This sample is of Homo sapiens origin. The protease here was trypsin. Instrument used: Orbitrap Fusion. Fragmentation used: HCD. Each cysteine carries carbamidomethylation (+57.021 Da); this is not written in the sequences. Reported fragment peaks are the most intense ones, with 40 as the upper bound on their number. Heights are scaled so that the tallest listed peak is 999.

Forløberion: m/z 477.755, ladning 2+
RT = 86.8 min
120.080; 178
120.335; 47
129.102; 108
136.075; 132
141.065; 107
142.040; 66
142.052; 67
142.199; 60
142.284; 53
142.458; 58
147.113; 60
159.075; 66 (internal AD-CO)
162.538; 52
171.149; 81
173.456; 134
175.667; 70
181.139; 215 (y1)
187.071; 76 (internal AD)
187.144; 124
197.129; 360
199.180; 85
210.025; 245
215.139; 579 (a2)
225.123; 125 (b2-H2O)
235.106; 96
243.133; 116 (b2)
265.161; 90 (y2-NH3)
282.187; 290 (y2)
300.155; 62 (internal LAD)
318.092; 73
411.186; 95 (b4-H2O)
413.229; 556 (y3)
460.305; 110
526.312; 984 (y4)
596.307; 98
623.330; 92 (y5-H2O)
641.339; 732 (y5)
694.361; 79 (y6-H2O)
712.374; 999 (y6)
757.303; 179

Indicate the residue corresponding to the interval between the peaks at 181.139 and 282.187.
A gap of 101.048 fits threonine (T), residue mass 101.048.

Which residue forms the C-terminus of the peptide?
R, arginine.

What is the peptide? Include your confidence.
1) ELADLMTR(+6.02), secure

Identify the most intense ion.
m/z 712.374 is due to y6, that is, the last 6 residues (ADLMTR), charge 1+.

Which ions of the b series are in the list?
b2.

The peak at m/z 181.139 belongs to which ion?
The ion observed at m/z 181.139 is y1. It represents the last residue (R), charge 1+.